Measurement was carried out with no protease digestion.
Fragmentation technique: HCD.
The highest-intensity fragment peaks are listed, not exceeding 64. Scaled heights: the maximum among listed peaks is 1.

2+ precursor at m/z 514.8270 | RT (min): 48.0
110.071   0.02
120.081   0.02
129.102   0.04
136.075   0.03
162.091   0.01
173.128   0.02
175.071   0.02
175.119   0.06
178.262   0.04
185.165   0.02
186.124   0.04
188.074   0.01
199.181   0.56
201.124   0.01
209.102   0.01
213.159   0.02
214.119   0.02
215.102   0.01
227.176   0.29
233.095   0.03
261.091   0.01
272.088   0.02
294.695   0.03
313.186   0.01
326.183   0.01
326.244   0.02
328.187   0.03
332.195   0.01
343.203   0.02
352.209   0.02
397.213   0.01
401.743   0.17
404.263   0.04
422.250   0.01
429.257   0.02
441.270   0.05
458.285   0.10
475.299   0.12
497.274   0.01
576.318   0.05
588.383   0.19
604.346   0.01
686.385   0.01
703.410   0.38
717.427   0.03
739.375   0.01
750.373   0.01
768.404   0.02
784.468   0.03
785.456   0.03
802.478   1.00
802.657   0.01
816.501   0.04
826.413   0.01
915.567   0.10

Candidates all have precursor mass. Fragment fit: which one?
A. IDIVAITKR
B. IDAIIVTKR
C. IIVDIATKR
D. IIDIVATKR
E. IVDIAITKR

It's C: IIVDIATKR.

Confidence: 99%
Peak identities: 802.48 = y_7 | 199.18 = a_2 | 703.41 = y_6 | 227.18 = b_2 | 588.38 = y_5 | 401.74 = y_7++ | 475.30 = y_4 | 458.29 = y_8++ | 915.57 = y_8 | 175.12 = y_1 | 441.27 = b_4 | 404.26 = y_3 | 294.70 = y_5++ | 785.46 = y_7-NH3 | 784.47 = y_7-H2O | 328.19 = int(IVD) | 185.17 = int(IV-CO) | 326.24 = b_3 | 352.21 = y_6++ | 213.16 = int(IV) | 343.20 = y_6-H2O++ | 686.39 = y_6-NH3 | 215.10 = int(VD)